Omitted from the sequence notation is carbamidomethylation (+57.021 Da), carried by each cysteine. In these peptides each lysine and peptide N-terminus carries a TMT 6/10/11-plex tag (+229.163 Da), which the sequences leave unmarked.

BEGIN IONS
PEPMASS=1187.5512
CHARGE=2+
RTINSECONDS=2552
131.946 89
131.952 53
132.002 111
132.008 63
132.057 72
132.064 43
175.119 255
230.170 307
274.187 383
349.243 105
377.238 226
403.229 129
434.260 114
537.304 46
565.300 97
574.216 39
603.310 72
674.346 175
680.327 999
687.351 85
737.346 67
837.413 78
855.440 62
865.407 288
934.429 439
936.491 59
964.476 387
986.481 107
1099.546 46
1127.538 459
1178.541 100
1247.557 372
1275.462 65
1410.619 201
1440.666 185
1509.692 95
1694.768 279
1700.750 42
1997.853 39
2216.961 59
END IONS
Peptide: FGMDGQVYPTDMEAAEEVR - almost certain
Mods: only the fixed ones
Molecular formula: C99[13C]4H157N24[15N]O35S2
Error: +2.5 ppm
Intensity explained: 87%
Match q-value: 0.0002
Neutral mass: 2373.088 Da
Peak assignments: y1 at 175.119, cleaved tag at 230.170, y2 at 274.187, a1 at 349.243, b1 at 377.238, y3 at 403.229, b2 at 434.260, a3 at 537.304, b3 at 565.300, int PTDME at 574.216, y5 at 603.310, y6 at 674.346, b4 at 680.327, b5 at 737.346, a6 at 837.413, b6 at 865.407, y8 at 934.429, b7 at 964.476, a8 at 1099.546, b8 at 1127.538, prec-H2O++ at 1178.541, y11 at 1247.557, y12 at 1410.619, b11 at 1440.666, y13 at 1509.692, y15 at 1694.768, b13 at 1700.750, y18 at 1997.853

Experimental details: Source species: Oceanidesulfovibrio marinus. Sample details: run type: fraction series; strain: CS1; material: cells. The proteins were cleaved with trypsin. MS/MS on Q Exactive Plus, fragmentation by HCD.